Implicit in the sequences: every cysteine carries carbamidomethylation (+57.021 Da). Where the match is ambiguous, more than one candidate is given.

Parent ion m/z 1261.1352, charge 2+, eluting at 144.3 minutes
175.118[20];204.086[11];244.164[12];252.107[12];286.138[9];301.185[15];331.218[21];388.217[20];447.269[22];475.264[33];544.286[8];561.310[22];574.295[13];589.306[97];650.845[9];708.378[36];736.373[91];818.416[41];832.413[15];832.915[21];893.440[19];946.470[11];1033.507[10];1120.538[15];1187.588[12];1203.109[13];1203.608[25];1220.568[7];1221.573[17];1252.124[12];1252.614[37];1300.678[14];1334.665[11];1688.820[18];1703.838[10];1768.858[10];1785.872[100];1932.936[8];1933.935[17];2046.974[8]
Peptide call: [Gln->pyro-Glu]-QLLHNFPPEQLTSSGAPFWSGPK
Chance of being right: 99%
Molecular formula: C118H169N29O33 | Calculated mass: 2520.2438 Da | Error: +4.8 ppm | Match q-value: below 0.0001 | Order not fixed by the main ion series: Q1-H4, P8-Q10, G15-A16, P17-F18, P22-K23
Labelled peaks:
175.118[20] <n/a>;204.086[11] <n/a>;244.164[12] <y2>;252.107[12] <int. HN>;286.138[9] <n/a>;301.185[15] <y3>;331.218[21] <n/a>;388.217[20] <y4>;447.269[22] <a4>;475.264[33] <b4>;544.286[8] <n/a>;561.310[22] <a5>;574.295[13] <y5>;589.306[97] <b5>;650.845[9] <n/a>;708.378[36] <a6>;736.373[91] <b6>;818.416[41] <y7>;832.413[15] <n/a>;832.915[21] <n/a>;893.440[19] <y17²⁺>;946.470[11] <y9>;1033.507[10] <y10>;1120.538[15] <y11>;1187.588[12] <b10>;1203.109[13] <n/a>;1203.608[25] <n/a>;1220.568[7] <n/a>;1221.573[17] <y12>;1252.124[12] <prec-H2O²⁺>;1252.614[37] <prec-NH3²⁺>;1300.678[14] <n/a>;1334.665[11] <y13>;1688.820[18] <y16>;1703.838[10] <b16>;1768.858[10] <y17-NH3>;1785.872[100] <y17>;1932.936[8] <y18>;1933.935[17] <y18+i>;2046.974[8] <y19>

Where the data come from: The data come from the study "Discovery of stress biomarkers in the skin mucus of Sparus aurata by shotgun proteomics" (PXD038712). Taxon: Sparus aurata. Conditions of this sample: material: skin mucus; treatment: hypoxia. The proteins underwent trypsin digestion. Instrument: Q Exactive.